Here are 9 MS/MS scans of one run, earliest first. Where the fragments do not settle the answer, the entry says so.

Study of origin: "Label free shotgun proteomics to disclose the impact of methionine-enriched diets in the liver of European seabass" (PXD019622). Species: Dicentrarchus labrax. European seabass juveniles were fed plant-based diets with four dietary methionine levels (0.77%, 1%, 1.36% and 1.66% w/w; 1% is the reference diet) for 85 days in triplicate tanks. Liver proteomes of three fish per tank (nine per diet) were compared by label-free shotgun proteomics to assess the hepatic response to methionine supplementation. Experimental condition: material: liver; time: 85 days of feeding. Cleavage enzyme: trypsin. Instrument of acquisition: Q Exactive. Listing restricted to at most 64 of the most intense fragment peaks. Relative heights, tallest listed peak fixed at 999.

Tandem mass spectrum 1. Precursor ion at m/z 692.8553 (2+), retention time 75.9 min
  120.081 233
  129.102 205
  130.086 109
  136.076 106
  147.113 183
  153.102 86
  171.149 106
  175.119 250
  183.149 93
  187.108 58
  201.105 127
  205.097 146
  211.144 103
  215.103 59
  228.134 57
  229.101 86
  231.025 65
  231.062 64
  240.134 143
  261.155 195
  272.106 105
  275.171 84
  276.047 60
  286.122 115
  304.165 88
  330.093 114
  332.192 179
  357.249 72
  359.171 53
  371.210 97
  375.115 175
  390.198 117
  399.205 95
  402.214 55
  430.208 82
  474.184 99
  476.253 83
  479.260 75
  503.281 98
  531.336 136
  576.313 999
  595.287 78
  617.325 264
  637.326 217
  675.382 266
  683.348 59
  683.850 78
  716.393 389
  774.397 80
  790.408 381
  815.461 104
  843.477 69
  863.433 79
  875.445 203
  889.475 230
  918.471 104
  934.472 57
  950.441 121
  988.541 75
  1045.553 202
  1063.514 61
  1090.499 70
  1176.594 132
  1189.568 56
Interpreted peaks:
* 175.12 = y1 +R
* 531.34 = y4 +SLR
* 476.25 = y8^2
* 205.10 = b2 +FG
* 304.17 = b3 +V
* 863.43 = y7-NH3
* 934.47 = y8-NH3
* 1063.51 = y9-NH3
* 683.35 = precursor-H2O^2
* 120.08 = immonium F
* 683.85 = precursor-H2O^2 isotope
Best candidate: FGVEAFSDSLRR picked at isotope +1
Confidence: high, 85%
Mods: none | Share of listed intensity explained: 14% | Protein match: Retinol dehydrogenase 1 (rdh1, A0A8C4IL34) | Observed mass: 1383.696 Da (M+1 peak) | Order taken from the database: F1-G2, A5-D8, S9-R11

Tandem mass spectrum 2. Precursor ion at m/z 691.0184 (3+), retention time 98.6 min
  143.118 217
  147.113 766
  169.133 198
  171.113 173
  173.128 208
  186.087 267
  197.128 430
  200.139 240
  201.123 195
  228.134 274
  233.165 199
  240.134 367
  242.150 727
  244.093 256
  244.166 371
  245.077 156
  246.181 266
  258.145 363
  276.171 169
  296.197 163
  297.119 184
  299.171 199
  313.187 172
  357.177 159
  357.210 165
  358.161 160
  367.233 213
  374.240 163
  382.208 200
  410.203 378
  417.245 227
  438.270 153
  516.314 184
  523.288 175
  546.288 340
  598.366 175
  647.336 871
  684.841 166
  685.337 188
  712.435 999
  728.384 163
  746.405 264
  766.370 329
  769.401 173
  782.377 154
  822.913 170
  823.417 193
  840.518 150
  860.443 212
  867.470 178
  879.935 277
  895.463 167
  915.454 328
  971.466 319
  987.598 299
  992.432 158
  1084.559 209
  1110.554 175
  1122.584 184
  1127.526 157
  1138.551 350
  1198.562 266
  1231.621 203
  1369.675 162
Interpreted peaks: none
Best candidate: none found
Observed mass: 2070.033 Da

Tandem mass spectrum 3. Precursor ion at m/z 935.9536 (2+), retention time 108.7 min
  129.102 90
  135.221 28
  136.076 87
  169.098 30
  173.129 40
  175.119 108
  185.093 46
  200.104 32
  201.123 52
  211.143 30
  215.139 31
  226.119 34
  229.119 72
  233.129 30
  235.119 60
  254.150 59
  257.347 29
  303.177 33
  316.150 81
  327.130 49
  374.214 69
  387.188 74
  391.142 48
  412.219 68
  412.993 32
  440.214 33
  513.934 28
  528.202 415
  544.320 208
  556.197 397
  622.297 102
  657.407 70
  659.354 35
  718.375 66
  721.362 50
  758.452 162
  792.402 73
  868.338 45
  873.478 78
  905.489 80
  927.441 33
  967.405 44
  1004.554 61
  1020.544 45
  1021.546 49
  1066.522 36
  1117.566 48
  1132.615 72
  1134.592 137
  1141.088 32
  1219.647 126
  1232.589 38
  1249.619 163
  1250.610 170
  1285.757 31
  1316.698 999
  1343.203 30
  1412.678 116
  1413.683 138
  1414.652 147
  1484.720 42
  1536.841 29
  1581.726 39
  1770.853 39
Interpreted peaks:
* 175.12 = y1 +R
* 303.18 = y2 +Q
* 374.21 = y3 +A
* 544.32 = y5 +GL
* 657.41 = y6 +I
* 758.45 = y7 +T
* 873.48 = y8 +D
* 1020.54 = y9 +F
* 1134.59 = y10 +N
* 1249.62 = y11 +D
* 1412.68 = y12 +Y
* 387.19 = b4
* 1117.57 = y10-NH3
* 1232.59 = y11-NH3
* 1581.73 = y14-NH3
* 254.15 = b3-H2O
* 440.21 = b5-H2O
* 316.15 = int(SID)
* 136.08 = immonium Y
* 1021.55 = y9 isotope
* 1413.68 = y12 isotope
Best candidate: ASIDAYDNFDTIGLAQR picked at isotope +1
Confidence: very high, 99%
Mods: none | Share of listed intensity explained: 32% | Protein match: Clathrin heavy chain (cltcl1, A0A8P4GES1) | Observed mass: 1869.893 Da (M+1 peak) | Order taken from the database: A1-D4, G13-L14

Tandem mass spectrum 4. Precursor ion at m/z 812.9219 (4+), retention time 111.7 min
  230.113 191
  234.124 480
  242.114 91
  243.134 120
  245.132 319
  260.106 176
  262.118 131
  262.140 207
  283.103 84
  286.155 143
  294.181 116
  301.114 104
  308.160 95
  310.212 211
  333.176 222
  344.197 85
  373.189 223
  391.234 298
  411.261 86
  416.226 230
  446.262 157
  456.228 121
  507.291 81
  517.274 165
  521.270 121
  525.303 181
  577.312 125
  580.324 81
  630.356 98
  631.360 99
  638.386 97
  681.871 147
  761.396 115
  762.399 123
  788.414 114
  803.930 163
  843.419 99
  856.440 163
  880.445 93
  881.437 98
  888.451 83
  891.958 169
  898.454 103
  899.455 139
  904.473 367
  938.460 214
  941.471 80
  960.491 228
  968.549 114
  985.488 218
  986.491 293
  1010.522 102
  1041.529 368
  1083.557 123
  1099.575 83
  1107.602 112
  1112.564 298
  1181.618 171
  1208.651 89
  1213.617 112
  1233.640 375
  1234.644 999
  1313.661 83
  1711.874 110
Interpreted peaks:
* 262.14 = y2 +DK
* 333.18 = y3 +A
* 446.26 = y4 +L
* 904.47 = y9
* 1041.53 = y10 +H
* 521.27 = y10^2
* 1112.56 = y11 +A
* 1711.87 = y17
* 856.44 = y17^2
* 891.96 = y18^2 +A
* 960.49 = y19^2 +H
* 1181.62 = y23^2
* 245.13 = b2 +LM
* 373.19 = b3 +Q
* 1083.56 = b10
* 456.23 = b4-H2O
* 283.10 = int(EGN-H2O)
* 301.11 = int(EGN)
* 344.20 = int(PVF)
* 580.32 = int(PVFVH)
Best candidate: LMQTLEGNPVFVHAGPFANIAHGNSSILADK
Confidence: high, 90%
Mods: none | Precursor mass error: +4.2 ppm | Share of listed intensity explained: 34% | Observed mass: 3247.658 Da | Order taken from the database: L1-M2, T4-N8, P9-V10, F11-V12, G15-I20, G23-I27, D30-K31

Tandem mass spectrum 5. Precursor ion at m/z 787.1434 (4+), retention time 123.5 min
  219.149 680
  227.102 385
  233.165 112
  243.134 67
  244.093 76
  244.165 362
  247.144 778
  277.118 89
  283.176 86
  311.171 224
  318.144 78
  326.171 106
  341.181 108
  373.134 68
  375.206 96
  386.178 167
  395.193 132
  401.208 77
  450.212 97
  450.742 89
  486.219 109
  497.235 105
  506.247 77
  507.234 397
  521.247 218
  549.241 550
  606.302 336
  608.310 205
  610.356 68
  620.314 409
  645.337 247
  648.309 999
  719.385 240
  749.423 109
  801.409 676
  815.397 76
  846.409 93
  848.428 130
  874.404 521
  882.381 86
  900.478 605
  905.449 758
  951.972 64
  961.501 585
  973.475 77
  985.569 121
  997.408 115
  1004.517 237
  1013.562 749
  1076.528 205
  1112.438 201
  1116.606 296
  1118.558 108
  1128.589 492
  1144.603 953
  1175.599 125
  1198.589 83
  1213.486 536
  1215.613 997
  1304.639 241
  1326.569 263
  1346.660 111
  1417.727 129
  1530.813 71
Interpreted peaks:
* 645.34 = y5
* 1128.59 = y10
* 846.41 = y15-NH3^2
* 318.14 = b3-H2O
Best candidate: TSFESFPDKVAVQLNDTHPAMAIPELMR picked at isotope +1
Confidence: low, 45%
Close rivals: TSFESFPDKVAVQLN[Deamidated]DTHPAMAIPELMR [very low, 10%]
Observed mass: 3144.544 Da (M+1 peak)

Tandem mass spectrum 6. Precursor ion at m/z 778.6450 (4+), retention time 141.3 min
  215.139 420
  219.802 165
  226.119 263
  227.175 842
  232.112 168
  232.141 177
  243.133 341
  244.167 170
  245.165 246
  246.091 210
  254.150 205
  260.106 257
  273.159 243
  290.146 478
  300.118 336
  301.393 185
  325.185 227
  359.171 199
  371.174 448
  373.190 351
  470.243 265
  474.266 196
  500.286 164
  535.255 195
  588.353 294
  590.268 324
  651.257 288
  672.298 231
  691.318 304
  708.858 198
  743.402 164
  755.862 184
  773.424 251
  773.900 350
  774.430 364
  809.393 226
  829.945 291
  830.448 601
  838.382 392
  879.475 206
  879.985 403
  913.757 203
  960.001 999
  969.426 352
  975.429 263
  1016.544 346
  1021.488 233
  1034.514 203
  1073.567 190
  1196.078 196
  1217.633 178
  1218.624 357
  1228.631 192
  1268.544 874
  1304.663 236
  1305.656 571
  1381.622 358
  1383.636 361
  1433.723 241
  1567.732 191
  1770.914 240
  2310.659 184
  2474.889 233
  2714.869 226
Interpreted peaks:
* 290.15 = y2 +DR
* 590.27 = y4 +HY
* 691.32 = y5 +T
* 838.38 = y6 +F
* 969.43 = y7 +M
* 1268.54 = y10 +GNQ
* 1381.62 = y11 +L
* 227.18 = b2 +LL
* 773.90 = precursor-H2O^4
* 325.19 = int(PQV)
* 359.17 = int(MNL)
Best candidate: LLEMNLIHAPQVADAILGNQMFTHYDR picked at isotope +1
Confidence: moderate, 80%
Close rivals: LLEMN[Deamidated]LIHAPQVADAILGNQMFTHYDR [very low, 5%]
Protein match: Clathrin heavy chain (cltcl1, A0A8P4GES1) | Observed mass: 3110.551 Da (M+1 peak)

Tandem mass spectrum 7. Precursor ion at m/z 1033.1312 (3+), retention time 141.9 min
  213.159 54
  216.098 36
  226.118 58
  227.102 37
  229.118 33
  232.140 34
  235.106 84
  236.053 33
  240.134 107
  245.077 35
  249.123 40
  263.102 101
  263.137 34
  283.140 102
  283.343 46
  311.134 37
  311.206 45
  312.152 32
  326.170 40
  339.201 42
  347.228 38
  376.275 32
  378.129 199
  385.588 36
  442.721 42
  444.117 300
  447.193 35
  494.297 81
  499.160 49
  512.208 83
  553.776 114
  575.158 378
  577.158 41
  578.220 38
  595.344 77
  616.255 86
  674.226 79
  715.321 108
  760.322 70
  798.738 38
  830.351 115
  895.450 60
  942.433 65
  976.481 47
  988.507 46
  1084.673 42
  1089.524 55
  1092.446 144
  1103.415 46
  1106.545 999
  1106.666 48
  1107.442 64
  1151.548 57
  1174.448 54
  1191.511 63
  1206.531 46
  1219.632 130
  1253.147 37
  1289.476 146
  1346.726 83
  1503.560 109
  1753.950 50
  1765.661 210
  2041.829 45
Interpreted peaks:
* 347.23 = y3 +TVK
* 494.30 = y4 +F
* 595.34 = y5 +T
* 895.45 = y8 +AND
* 1106.55 = y10 +PN
* 553.78 = y10^2
* 1219.63 = y11 +I
* 444.12 = b4
* 575.16 = b5 +M
* 674.23 = b6 +V
* 1103.42 = b10
* 1174.45 = b11 +A
* 1289.48 = b12 +D
* 1503.56 = b14 +VD
* 1765.66 = b16 +FD
* 1089.52 = y10-NH3
* 229.12 = int(DI)
* 235.11 = int(DF-CO)
* 249.12 = int(TF)
* 263.10 = int(DF)
* 283.14 = int(PNA)
* 378.13 = int(DFD)
* 512.21 = int(PNAND)
Best candidate: C[Carbamidomethyl]DAN[Ammonia-loss]MVGDKEADVDFDIIPNANDTFTVK
Confidence: moderate, 70%
Observed mass: 3096.372 Da

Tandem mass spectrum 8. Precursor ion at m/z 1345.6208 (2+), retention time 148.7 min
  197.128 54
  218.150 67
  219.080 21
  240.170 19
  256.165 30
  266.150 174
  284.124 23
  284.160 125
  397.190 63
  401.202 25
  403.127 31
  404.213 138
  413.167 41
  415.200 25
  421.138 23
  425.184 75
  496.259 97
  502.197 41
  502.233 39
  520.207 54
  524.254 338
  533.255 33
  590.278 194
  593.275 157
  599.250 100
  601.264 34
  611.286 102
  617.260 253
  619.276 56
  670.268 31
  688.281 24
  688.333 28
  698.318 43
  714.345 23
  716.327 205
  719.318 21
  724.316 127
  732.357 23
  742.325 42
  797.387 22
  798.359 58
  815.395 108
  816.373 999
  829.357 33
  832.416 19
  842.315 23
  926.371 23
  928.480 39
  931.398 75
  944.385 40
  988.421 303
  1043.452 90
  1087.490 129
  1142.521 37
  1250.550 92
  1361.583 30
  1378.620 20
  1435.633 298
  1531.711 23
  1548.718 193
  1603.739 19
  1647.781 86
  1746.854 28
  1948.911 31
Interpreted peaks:
* 218.15 = y2 +AK
* 404.21 = y4 +GE
* 533.26 = y5 +E
* 590.28 = y6 +G
* 719.32 = y7 +E
* 816.37 = y8 +P
* 931.40 = y9 +D
* 988.42 = y10 +G
* 1087.49 = y11 +V
* 1250.55 = y12 +Y
* 1378.62 = y13 +Q
* 1435.63 = y14 +G
* 1548.72 = y15 +L
* 1647.78 = y16 +V
* 1746.85 = y17 +V
* 1948.91 = y19 +SD
* 425.18 = b4
* 524.25 = b5 +V
* 611.29 = b6 +S
* 742.33 = b7 +M
* 829.36 = b8 +S
* 944.39 = b9 +D
* 1043.45 = b10 +V
* 1142.52 = b11 +V
* 1603.74 = b15
* 798.36 = y8-H2O
* 1361.58 = y13-NH3
* 815.40 = y16-H2O^2
* 593.28 = b6-H2O
* 724.32 = b7-H2O
* 926.37 = b9-H2O
* 397.19 = a4
* 496.26 = a5
* 197.13 = int(PV)
* 219.08 = int(SM)
* 266.15 = int(PVS-H2O)
* 284.12 = int(PEG)
* 284.16 = int(PVS)
* 401.20 = int(SDVV)
* 413.17 = int(PEGE)
* 415.20 = int(PVSM)
* 421.14 = int(SMSD)
* 502.23 = int(PVSMS)
* 617.26 = int(PVSMSD)
Best candidate: C[Pyro-carbamidomethyl]IAPVSMSDVVLGQYVGDPEGEGEAK
Confidence: moderate, 70%
Observed mass: 2689.227 Da

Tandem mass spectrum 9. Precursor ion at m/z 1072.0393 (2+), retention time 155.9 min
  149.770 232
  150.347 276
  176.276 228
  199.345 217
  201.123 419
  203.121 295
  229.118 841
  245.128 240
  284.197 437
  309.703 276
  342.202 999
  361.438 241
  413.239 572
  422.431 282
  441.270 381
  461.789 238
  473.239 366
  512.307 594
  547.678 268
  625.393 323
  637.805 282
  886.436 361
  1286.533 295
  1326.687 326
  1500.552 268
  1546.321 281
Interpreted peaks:
* 229.12 = b2 +VE
* 342.20 = b3 +I
* 441.27 = b4 +V
* 512.31 = b5 +A
* 625.39 = b6 +I
* 1326.69 = b12
* 201.12 = a2
* 245.13 = int(PF)
* 284.20 = int(IVA)
* 413.24 = int(EIVA)
* 473.24 = int(DPFI)
Best candidate: VEIVAINDPFIDLEYMVY
Confidence: high, 85%
Mods: none | Precursor mass error: +2.1 ppm | Share of listed intensity explained: 58% | Observed mass: 2142.064 Da | Order taken from the database: V1-E2, N7-D12, L13-Y18